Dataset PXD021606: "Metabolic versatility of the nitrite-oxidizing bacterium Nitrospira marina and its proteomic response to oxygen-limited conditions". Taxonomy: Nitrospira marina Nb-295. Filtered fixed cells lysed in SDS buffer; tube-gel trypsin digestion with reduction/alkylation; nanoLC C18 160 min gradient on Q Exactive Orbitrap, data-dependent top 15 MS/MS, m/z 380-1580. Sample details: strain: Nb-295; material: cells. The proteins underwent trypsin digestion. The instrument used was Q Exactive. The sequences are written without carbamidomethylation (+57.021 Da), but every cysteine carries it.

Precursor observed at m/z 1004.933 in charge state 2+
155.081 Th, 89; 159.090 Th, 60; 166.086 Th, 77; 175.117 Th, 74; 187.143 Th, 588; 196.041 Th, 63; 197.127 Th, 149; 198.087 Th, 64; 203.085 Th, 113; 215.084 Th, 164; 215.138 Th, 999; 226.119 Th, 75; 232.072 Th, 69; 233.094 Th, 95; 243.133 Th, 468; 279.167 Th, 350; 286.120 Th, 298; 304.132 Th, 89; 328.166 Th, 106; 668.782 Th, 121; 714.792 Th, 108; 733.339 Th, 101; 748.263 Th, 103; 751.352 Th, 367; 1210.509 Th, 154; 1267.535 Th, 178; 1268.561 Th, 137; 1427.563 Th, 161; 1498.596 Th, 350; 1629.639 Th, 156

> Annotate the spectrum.
y1 (166.086), y2 (279.167), b2 (243.133), b6 (751.352), b10 (1210.509), b11 (1267.535), b12 (1427.563), b13 (1498.596), b14 (1629.639), b6-18 (733.339), a2 (215.138), int. AM (203.085), int. MT-18 (215.084), int. CA (232.072), int. MT (233.094), int. AMT-18 (286.120), int. AMT (304.132)

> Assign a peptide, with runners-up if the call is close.
EILEEHPMCAGCAMTLF
ID confidence: confident
Also possible: n/a

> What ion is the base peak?
m/z 215.138 is labelled a2, which refers to the first 2 residues (EI), charge 1+, minus CO.

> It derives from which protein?
2-oxoacid:ferredoxin oxidoreductase beta subunit (forB2, B3U4P6, Nitrospira defluvii), residues 43 to 59; the same sequence is also encoded elsewhere (other genes: 2).

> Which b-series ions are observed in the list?
b2, b6, b10, b11, b12, b13 and b14.

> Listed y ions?
y1 and y2.